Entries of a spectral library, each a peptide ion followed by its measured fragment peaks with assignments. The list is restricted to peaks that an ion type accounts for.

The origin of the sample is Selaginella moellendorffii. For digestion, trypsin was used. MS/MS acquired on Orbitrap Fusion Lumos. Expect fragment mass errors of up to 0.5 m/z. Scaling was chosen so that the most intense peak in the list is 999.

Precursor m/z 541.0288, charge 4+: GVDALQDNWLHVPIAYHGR
456.37 38 b5
488.50 24 y12^3
526.97 91 y13^3
532.23 44 y4
569.71 216 y14^3
607.41 289 y15^3
631.08 158 y16^3
669.50 999 y17^3
789.68 22 y13^2
853.79 26 y14^2
Confidence: very strong